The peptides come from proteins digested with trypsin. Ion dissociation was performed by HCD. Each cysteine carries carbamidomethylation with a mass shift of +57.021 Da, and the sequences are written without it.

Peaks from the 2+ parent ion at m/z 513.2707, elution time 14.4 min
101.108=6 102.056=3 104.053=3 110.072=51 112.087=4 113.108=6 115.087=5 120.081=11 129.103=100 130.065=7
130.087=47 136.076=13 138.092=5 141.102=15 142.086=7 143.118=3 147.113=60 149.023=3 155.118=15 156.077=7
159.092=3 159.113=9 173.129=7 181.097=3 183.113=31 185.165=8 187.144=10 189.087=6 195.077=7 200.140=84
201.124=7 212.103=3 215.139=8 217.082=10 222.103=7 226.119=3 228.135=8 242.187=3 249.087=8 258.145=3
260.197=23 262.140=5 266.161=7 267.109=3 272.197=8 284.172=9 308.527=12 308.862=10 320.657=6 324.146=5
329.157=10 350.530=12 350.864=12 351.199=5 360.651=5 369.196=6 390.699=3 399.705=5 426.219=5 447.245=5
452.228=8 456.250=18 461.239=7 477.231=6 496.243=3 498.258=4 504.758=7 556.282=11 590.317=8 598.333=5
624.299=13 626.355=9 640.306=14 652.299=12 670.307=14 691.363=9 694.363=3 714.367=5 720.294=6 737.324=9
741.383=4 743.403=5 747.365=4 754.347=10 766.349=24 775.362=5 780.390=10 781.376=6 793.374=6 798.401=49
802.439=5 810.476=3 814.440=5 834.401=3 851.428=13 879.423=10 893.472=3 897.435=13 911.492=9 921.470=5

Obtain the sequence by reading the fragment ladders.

The neutral mass of the precursor (m/z 513.2707, 2+) is 1024.527 Da.

With water plus a proton (19.018) as the starting point, the y ladder from the C-terminus reads:
y1 147.113: +128.095 = K
y2 284.172: +137.059 = H
y4 626.355: +342.183 = a gap that could be R + W
y5 741.383: +115.028 = D
y6 798.401: +57.018 = G
y7 911.492: +113.091 = L/I
End of the y ladder to MH+: 114.04 = N

Beginning at a proton (1.007), read the b ions from the N-terminus:
b2 228.135: +227.128 = a gap that could be A + R, or L/I + N, or Q + V
b 556.282: +328.147 = residues not identified by this step
b 879.423: +323.141 = a gap that could be H + W
Remainder from the last b ion to MH+ minus water: 128.10 = K

Across the two ladders, b 556.282 to the complement of y 626.355: 156.10 = R
Across the two ladders, b 556.282 to the complement of y 284.172: 186.09 = W

Result: NLGDRWHK, 1024.520 Da (calculated). Caveat: nothing in these steps tells L from I.

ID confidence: 90%
Peak assignments: 129.103 [y1-H2O] | 200.140 [a2] | 147.113 [y1] | 110.072 [Imm-H] | 798.401 [y6] | 130.087 [y1-NH3] | 456.250 [y7++] | 851.428 [a7] | 556.282 [b5] | 329.157 [int GDR] | 879.423 [b7] | 780.390 [y6-H2O] | 284.172 [y2] | 626.355 [y4] | 911.492 [y7] | 228.135 [b2] | 266.161 [y2-H2O] | 504.758 [parent-NH3++] | 781.376 [y6-NH3] | 101.108 [Imm-K] | 447.245 [y7-H2O++] | 399.705 [y6++] | 741.383 [y5] | 112.087 [Imm-R-NH3] | 159.092 [Imm-W] | 893.472 [y7-H2O] | 390.699 [y6-H2O++]